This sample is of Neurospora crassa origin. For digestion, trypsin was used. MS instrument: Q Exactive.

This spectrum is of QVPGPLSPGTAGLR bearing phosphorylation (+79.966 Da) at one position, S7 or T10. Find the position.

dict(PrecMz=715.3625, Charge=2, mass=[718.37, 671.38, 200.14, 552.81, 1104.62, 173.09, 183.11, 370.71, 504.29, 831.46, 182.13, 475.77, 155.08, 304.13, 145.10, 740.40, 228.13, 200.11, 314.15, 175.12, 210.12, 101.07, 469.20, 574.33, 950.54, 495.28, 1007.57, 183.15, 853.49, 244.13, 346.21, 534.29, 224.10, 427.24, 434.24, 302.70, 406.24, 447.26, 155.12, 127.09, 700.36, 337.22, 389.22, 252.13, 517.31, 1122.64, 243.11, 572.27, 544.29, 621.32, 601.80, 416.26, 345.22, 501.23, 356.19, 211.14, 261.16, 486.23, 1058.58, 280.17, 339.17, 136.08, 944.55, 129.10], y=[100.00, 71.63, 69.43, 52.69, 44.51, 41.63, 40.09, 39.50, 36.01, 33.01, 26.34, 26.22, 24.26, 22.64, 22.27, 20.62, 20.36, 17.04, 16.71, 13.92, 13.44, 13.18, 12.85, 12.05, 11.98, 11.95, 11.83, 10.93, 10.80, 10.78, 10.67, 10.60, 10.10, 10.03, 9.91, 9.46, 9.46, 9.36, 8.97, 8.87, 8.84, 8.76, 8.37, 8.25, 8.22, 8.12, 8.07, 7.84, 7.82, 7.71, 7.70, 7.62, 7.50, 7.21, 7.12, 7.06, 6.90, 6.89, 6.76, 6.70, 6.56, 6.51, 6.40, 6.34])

S7, not T10, is consistent with y5+ at 517.31 and y7+ at 671.38. S7 bears the modification, and the peptide is QVPGPLS[+79.9663]PGTAGLR.

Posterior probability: 99%
Fragment ions: 175.12 is y1+, 345.22 is y3+, 416.26 is y4+, 517.31 is y5+, 574.33 is y6+, 671.38 is y7+, 601.80 is y12++, 228.13 is b2+, 740.40 is y8-H3PO4+, 370.71 is y8-H3PO4++, 853.49 is y9-H3PO4+, 950.54 is y10-H3PO4+, 475.77 is y10-H3PO4++, 504.29 is y11-H3PO4++, 1104.62 is y12-H3PO4+, 552.81 is y12-H3PO4++, 210.12 is b2-H2O+, 101.07 is a1+, 200.14 is a2+, 127.09 is int. PG-CO, 145.10 is int. TA-CO, 155.08 is int. PG, 173.09 is int. TA, 183.15 is int. PL-CO, 211.14 is int. PL, 252.13 is int. PGP